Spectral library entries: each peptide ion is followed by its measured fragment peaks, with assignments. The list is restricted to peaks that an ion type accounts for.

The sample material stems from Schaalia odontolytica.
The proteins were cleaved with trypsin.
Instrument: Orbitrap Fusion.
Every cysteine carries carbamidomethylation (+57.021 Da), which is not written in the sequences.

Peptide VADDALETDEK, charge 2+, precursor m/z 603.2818
129.101 2 y1-H2O
143.118 23 a2
147.113 2 y1
171.113 19 b2
187.070 2 int. AD
215.139 3 int. LE-CO
231.060 2 int. DD
243.132 1 int. LE
258.144 9 a3
276.155 8 y2
286.139 6 b3
300.153 2 int. DAL
302.098 8 int. ADD
373.134 2 int. ADDA
383.155 2 b4-H2O
391.182 2 y3
401.166 4 b4
415.181 2 int. DDAL
444.210 1 a5
472.204 1 b5
492.230 17 y4
585.291 1 b6
621.271 23 y5
734.356 29 y6
805.394 30 y7
920.420 28 y8
1017.437 6 y9-H2O
1035.446 100 y9
1088.479 3 y10-H2O
1106.482 58 y10
Probability correct: 99%

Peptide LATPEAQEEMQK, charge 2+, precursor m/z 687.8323
147.113 2 y1
157.133 4 a2
173.092 2 int. AT
185.128 11 b2
199.107 3 int. TP
201.087 2 int. EA
227.102 3 int. PE
286.177 1 b3
298.139 1 int. PEA
406.211 3 y3
535.253 4 y4
536.247 1 y9-H2O²⁺
664.296 5 y5
684.280 2 int. PEAQEE
775.329 1 y6-NH3
792.357 4 y6
863.391 17 y7
974.418 1 y8-H2O
992.434 13 y8
1072.459 1 y9-NH3
1089.487 100 y9
1172.524 12 y10-H2O
1190.537 5 y10
1243.561 3 y11-H2O
1261.572 1 y11
Probability correct: 99%